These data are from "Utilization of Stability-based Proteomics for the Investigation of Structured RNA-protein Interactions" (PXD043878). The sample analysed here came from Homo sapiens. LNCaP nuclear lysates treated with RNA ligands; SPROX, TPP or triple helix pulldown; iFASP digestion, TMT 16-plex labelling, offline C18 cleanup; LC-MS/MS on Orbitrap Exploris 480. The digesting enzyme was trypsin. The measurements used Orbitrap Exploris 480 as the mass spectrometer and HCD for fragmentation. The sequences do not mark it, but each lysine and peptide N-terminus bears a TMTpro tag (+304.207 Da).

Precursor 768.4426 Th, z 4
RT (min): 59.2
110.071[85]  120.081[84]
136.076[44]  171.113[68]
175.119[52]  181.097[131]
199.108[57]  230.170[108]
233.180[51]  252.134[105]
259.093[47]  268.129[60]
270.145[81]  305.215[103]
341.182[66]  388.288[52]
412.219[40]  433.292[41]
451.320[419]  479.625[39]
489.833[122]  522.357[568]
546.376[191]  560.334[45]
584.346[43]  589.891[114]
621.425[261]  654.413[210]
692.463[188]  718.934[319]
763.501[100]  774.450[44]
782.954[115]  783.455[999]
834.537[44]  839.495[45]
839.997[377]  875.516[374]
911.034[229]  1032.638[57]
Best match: KGAILSEEELAAMSPTAAAVAK
Certainty: very high
Mods: only the fixed ones | Chemical formula: C117[13C]21H235N27[15N]6O41S | Mass error: -5.0 ppm | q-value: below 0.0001 | Organism: Homo sapiens | Order not shown by the fragments: K1-A3, P15-T16
Assigned peaks: 451.320 = y1+, 522.357 = y2+, 621.425 = y3+, 692.463 = y4+, 763.501 = y5+, 834.537 = y6+, 1032.638 = y8+, 560.334 = y9++, 433.292 = b3++, 489.833 = b4++, 546.376 = b5++, 589.891 = b6++, 654.413 = b7++, 718.934 = b8++, 783.455 = b9++, 839.997 = b10++, 875.516 = b11++, 911.034 = b12++, 774.450 = b9-H2O++, 171.113 = internal AV, 181.097 = internal PT-H2O, 199.108 = internal PT, 252.134 = internal PTA-H2O, 259.093 = internal EE, 270.145 = internal PTA, 341.182 = internal PTAA, 412.219 = internal PTAAA, 305.215 = cleaved tag